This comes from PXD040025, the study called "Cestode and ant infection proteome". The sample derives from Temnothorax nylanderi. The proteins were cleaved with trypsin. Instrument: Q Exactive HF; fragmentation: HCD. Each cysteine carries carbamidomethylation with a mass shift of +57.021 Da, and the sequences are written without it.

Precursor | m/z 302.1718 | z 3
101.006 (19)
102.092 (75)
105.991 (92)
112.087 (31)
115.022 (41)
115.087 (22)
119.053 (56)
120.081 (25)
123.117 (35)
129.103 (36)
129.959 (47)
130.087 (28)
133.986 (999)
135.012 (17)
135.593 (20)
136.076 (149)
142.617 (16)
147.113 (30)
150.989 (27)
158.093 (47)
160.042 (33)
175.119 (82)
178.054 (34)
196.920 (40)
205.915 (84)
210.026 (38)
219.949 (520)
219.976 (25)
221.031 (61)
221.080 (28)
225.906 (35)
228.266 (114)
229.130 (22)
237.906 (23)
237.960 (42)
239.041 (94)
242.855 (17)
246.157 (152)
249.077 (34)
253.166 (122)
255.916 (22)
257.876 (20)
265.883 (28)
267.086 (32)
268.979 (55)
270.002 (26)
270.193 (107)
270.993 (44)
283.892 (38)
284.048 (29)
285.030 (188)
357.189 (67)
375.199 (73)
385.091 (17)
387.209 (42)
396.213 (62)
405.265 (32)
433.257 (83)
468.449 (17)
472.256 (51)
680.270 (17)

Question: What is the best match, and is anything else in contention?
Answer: IRYPEAR
Chance of being right: 0.99

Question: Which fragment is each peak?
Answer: 175.119 (y1+), 246.157 (y2+), 375.199 (y3+), 472.256 (y4+), 396.213 (y6++), 270.193 (b2+), 433.257 (b3+), 158.093 (y1-NH3+), 229.130 (y2-NH3+), 357.189 (y3-H2O+), 387.209 (y6-H2O++), 253.166 (b2-NH3+), 405.265 (a3+), 112.087 (imm R-NH3), 136.076 (imm Y)

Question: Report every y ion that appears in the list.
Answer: y1, y2, y3, y4 and y6.